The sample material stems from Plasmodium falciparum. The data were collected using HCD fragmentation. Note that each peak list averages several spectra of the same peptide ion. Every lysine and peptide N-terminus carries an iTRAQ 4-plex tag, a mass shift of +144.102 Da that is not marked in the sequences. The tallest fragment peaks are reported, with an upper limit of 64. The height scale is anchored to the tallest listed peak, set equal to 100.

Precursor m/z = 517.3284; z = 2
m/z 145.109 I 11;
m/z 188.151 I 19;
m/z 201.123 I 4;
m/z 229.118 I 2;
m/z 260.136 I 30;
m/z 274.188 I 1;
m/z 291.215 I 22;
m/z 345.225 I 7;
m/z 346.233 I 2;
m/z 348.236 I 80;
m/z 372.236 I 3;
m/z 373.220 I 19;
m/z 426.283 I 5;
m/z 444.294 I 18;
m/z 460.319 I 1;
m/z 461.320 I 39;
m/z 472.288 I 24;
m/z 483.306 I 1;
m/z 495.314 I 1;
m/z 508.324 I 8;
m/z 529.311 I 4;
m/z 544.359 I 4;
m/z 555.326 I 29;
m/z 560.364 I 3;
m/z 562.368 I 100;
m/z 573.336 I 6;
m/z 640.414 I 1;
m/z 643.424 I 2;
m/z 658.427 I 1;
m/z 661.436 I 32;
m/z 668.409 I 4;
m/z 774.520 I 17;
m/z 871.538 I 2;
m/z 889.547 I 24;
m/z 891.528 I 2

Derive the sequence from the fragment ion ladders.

Precursor: m/z 517.3284; charge: 2+; neutral mass: 1032.642 Da.

The y ions, taken from the C-terminus, build up from water plus a proton (19.018):
y1 291.215: +272.197 = K(+144.10)
y2 348.236: +57.021 = G
y3 461.320: +113.084 = L/I
y4 562.368: +101.048 = T
y5 661.436: +99.068 = V
y6 774.520: +113.084 = L/I
Spacing between the final y ion and MH+: 259.13 = D with the terminal +144.10

Here is the b series, read from the N-terminus and starting from a proton (1.007):
b1 260.136: +259.129 = D with the terminal +144.10
b2 373.220: +113.084 = L/I
b3 472.288: +99.068 = V
b4 573.336: +101.048 = T
Final b -> MH+ less water: 442.30 = a stretch that the mass alone does not identify

DLVTIGK, calculated mass 1032.642 Da, is the peptide that was matched. Telling L from I takes more than these masses.

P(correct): 99%
Annotated peaks: 562.37 -> y4, 348.24 -> y2, 461.32 -> y3, 661.44 -> y5, 260.14 -> b1, 555.33 -> b4-H2O, 472.29 -> b3, 291.22 -> y1, 373.22 -> b2, 444.29 -> a3, 774.52 -> y6, 145.11 -> whole tag, 508.32 -> prec-H2O++, 345.23 -> a2, 573.34 -> b4, 668.41 -> b5-H2O, 544.36 -> y4-H2O, 201.12 -> int VT, 346.23 -> a2 isotope, 643.42 -> y5-H2O, 274.19 -> y1-NH3